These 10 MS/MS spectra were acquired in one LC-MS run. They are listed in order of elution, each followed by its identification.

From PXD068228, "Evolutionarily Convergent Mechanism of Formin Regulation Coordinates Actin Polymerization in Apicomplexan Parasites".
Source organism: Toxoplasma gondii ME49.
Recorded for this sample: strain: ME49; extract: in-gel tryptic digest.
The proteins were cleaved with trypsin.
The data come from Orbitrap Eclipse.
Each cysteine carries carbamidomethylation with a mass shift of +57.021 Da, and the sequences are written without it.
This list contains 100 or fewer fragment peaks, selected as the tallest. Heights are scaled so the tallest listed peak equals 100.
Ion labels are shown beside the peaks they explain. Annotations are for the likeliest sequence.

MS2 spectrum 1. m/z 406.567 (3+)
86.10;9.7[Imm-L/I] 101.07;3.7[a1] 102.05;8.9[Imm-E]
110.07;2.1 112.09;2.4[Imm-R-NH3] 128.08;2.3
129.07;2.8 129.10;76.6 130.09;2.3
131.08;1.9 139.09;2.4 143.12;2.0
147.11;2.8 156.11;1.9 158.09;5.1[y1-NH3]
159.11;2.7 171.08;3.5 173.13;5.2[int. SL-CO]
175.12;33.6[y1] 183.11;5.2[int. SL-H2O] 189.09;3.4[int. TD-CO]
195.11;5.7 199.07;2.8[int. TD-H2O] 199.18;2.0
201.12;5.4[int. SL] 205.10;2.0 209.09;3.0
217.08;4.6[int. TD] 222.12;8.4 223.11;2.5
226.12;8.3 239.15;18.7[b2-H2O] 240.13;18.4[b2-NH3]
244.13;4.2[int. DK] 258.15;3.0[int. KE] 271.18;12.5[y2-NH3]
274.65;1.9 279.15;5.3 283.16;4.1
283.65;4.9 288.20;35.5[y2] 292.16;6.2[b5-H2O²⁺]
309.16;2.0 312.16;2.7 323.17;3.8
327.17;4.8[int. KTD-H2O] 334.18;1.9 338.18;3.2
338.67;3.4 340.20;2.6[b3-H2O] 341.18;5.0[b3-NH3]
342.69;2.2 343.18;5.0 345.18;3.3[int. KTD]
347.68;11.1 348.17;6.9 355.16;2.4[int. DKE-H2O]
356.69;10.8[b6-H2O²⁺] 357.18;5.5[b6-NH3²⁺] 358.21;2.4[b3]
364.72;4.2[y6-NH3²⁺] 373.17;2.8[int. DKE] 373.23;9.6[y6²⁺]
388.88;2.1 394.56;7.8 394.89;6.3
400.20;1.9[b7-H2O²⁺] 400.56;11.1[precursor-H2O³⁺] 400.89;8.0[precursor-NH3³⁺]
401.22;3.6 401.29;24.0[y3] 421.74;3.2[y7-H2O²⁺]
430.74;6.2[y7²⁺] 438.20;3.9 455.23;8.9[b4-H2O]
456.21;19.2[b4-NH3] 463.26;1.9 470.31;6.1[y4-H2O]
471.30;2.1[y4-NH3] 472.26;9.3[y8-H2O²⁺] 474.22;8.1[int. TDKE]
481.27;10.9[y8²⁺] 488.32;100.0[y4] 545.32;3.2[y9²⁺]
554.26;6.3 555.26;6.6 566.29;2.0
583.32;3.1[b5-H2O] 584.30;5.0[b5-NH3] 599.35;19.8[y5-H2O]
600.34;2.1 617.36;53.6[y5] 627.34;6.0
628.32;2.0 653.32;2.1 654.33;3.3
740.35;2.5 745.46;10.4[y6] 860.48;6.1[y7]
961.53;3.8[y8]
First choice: QKTDKESLLR, 99%
Elemental formula: C51H92N16O18 | From protein: non-specific serine/threonine protein kinase (CDPK1, A0A125YH30) | Position in protein: 89-98 | Protein's organism: Toxoplasma gondii

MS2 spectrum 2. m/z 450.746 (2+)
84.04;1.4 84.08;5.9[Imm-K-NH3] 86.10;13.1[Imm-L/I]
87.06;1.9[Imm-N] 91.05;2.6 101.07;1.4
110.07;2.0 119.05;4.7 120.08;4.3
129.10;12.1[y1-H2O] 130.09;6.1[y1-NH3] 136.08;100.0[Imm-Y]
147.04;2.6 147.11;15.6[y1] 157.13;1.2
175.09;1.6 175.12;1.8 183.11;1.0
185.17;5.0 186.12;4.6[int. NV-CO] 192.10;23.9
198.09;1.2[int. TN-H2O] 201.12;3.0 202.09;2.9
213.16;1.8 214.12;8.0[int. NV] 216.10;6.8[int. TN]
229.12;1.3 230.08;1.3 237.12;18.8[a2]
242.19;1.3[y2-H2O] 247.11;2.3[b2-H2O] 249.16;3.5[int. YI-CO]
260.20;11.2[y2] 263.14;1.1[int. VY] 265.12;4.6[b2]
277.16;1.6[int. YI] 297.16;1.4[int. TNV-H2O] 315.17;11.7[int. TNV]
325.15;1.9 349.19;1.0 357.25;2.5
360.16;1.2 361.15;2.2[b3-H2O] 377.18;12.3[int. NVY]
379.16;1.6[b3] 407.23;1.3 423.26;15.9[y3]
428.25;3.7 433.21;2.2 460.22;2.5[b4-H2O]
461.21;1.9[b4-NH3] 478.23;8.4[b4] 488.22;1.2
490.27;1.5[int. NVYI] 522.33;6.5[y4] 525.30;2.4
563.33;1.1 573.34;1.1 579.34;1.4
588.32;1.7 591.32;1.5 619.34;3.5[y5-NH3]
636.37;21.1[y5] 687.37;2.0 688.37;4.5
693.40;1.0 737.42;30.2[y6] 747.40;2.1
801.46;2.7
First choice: YTNVYIK, 99%
Elemental formula: C43H65N9O12 | From protein: Polyadenylate-binding protein (TGME49_224850, S8GEW7) | Position in protein: 260-266 | Protein's organism: Toxoplasma gondii

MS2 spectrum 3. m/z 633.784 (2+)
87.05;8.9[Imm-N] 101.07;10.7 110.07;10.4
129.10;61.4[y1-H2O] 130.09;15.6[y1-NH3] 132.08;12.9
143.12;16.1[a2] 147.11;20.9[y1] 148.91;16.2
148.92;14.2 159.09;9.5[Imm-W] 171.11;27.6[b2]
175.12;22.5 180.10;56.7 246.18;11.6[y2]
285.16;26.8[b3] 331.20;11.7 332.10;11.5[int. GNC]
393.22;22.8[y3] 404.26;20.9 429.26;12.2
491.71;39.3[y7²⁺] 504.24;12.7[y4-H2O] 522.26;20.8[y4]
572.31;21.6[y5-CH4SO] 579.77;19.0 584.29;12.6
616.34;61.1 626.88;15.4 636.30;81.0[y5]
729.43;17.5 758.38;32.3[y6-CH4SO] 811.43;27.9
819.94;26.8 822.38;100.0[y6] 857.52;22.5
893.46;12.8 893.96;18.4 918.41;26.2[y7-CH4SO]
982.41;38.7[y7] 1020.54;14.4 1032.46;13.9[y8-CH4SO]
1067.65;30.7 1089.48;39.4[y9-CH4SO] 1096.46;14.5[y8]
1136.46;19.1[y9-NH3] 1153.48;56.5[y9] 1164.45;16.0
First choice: LGNCWNEM(ox)VK, 99%
Elemental formula: C53H83N15O17S2 | From protein: poly(ADP-ribose) glycohydrolase (TGME49_280380, A0A125YTH0) | Position in protein: 219-228 | Protein's organism: Toxoplasma gondii

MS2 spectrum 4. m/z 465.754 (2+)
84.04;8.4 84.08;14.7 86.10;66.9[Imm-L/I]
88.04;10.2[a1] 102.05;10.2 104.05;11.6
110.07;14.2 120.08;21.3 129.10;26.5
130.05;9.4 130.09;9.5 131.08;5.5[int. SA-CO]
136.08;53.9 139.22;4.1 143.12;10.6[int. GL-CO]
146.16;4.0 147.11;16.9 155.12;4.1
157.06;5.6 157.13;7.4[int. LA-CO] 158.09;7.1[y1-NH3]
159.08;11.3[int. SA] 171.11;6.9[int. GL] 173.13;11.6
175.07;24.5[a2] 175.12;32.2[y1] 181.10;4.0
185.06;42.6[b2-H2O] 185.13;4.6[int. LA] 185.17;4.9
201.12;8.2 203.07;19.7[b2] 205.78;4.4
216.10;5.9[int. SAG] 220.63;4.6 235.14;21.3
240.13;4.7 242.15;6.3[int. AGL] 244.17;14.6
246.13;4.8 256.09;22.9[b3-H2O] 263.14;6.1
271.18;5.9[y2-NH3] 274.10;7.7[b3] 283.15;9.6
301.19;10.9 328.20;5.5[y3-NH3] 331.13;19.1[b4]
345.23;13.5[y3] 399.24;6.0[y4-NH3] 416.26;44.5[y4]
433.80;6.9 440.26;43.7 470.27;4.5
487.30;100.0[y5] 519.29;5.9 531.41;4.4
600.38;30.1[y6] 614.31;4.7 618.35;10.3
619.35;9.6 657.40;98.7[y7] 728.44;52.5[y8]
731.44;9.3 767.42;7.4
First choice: DSAGLAAGLR, 99%
Elemental formula: C38H67N13O14 | From protein: C2H2-type domain-containing protein (TGME49_261960, S8F4J6) | Position in protein: 990-999 | Protein's organism: Toxoplasma gondii

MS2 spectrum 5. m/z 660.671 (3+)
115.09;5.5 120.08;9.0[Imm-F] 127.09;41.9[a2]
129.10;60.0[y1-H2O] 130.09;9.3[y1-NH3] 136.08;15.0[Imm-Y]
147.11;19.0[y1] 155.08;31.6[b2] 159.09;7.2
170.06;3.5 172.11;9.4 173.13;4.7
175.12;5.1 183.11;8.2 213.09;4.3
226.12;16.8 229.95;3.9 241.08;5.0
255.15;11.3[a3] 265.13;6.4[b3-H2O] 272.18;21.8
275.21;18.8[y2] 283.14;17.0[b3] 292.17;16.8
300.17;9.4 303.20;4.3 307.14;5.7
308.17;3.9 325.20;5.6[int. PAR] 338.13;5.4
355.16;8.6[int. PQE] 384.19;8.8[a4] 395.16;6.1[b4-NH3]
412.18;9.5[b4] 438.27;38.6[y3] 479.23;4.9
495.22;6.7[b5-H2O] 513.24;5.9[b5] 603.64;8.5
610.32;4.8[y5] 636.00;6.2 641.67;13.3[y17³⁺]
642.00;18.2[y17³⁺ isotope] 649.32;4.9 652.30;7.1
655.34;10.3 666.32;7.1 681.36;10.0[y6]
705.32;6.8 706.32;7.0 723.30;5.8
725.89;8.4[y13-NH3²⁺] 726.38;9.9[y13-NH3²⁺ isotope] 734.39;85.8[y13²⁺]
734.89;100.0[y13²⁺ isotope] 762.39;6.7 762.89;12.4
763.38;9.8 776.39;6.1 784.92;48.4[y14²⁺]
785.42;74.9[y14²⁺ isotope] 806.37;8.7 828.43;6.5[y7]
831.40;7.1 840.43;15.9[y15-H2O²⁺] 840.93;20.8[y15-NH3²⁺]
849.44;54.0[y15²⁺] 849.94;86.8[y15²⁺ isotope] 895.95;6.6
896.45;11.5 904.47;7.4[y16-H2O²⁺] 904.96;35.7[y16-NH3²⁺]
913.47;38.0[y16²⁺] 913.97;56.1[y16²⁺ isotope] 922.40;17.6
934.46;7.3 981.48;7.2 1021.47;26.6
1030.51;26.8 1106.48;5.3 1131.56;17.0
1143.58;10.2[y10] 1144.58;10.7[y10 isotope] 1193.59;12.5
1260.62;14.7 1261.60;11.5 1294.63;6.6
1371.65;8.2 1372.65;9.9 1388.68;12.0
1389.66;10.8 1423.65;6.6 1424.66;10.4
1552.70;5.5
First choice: GPQETPARPFAFAGDYKK, 99%
Elemental formula: C91H134N24O26 | From protein: Transmembrane protein (TGME49_313080, A0A125YIQ9) | Position in protein: 435-452 | Protein's organism: Toxoplasma gondii

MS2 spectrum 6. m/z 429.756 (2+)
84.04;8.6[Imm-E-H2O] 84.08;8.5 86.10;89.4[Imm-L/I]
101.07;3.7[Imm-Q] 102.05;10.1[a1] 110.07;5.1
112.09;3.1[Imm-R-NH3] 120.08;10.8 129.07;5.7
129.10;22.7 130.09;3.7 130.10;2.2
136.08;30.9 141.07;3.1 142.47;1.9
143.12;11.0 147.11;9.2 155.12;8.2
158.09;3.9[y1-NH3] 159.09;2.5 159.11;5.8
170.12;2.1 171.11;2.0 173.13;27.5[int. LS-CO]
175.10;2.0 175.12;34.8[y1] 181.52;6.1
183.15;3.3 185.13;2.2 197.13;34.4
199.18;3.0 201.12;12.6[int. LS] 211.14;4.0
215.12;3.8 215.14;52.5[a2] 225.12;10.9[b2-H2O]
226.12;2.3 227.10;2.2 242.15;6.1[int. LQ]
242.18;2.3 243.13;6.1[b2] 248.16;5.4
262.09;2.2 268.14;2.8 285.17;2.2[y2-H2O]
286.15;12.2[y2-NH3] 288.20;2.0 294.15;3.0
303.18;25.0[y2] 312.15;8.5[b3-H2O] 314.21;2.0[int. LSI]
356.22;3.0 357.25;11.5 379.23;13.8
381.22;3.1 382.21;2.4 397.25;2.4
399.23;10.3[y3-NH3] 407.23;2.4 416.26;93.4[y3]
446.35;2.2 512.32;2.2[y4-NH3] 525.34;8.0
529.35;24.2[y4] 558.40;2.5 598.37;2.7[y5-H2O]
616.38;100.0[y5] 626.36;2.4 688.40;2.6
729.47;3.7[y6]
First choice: ELSILQR, 99%
Elemental formula: C37H67N11O12 | From protein: Myosin-B/C (O00936) | Position in protein: 774-780 | Protein's organism: Toxoplasma gondii

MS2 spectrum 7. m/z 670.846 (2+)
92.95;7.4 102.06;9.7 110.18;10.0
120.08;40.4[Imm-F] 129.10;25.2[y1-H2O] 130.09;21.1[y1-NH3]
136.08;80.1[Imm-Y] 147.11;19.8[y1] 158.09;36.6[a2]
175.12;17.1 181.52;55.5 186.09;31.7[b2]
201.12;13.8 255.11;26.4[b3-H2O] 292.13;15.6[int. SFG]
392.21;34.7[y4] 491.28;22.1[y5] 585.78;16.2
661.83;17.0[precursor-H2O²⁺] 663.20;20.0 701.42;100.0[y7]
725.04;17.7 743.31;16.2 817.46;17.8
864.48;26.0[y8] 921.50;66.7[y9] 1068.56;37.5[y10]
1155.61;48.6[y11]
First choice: NASFGYPLVSGTK, 99%
Elemental formula: C61H93N15O19 | From protein: Uncharacterized protein (TGME49_232560, S8GK29) | Position in protein: 100-112 | Protein's organism: Toxoplasma gondii

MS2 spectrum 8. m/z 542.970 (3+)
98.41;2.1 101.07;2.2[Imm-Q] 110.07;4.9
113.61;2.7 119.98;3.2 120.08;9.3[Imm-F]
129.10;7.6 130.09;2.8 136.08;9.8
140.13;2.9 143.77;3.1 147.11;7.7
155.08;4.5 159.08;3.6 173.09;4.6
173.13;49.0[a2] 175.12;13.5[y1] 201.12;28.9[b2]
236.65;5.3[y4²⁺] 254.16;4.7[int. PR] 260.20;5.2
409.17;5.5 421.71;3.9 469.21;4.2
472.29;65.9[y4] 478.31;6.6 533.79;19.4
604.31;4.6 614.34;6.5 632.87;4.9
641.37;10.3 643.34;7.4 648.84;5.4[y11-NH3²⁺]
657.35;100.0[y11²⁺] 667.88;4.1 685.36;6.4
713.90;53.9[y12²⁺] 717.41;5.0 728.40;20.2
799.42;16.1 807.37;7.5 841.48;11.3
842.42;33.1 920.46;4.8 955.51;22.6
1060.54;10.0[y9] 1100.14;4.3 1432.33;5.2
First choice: SLLPRPTQFDPVTR, 90%
Elemental formula: C73H119N21O21 | From protein: Uncharacterized protein (TGME49_284620, S8FB83) | Position in protein: 878-891 | Protein's organism: Toxoplasma gondii

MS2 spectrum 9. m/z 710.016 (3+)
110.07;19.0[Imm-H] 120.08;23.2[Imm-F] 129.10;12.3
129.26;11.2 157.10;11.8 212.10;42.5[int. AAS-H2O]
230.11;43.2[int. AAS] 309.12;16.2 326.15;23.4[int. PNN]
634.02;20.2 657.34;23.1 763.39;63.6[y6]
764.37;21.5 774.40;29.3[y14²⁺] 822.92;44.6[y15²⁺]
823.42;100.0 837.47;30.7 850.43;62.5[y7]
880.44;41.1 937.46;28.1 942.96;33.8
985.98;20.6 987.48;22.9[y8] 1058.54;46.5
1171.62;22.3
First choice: ASPNNPFAASLAHSPFASWR, 90%
Elemental formula: C97H138N28O27 | From protein: Uncharacterized protein (TGME49_269290, S8GIN8) | Position in protein: 1824-1843 | Protein's organism: Toxoplasma gondii

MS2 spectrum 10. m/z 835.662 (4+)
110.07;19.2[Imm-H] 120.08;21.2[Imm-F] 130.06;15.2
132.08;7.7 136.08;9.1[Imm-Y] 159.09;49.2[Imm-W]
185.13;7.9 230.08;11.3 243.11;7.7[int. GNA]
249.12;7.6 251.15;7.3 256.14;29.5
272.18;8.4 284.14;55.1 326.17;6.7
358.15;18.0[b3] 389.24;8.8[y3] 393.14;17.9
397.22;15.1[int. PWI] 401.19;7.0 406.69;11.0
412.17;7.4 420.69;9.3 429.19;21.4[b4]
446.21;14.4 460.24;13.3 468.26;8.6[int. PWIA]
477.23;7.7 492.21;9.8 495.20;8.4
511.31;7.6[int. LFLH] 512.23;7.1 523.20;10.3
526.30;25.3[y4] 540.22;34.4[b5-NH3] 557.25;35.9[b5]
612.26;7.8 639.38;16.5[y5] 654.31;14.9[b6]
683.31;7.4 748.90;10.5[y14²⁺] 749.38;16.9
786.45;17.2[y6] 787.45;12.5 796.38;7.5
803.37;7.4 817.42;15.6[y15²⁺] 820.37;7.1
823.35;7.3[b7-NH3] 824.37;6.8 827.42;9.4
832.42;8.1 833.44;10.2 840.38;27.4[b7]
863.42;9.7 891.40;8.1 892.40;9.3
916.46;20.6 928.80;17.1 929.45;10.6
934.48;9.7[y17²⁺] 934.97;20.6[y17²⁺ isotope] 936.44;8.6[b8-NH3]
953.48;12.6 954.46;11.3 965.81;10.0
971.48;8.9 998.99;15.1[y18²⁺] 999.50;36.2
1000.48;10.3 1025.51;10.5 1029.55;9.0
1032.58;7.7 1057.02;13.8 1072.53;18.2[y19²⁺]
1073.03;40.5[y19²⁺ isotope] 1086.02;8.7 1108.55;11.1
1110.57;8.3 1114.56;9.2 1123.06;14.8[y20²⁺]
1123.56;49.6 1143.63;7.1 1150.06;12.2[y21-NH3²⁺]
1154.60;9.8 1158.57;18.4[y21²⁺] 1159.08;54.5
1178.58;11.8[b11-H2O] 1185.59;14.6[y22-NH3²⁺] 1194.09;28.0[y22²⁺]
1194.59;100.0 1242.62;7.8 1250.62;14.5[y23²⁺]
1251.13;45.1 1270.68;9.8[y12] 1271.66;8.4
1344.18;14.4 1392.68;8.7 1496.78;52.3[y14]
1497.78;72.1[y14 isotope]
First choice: WGNAQPWIAATFEYAHPEGAGGELFLHIEK, 99%
Elemental formula: C157H219N39O43 | From protein: Dense granule protein GRA12 (TGME49_275860, S8GJ92) | Position in protein: 163-192 | Protein's organism: Toxoplasma gondii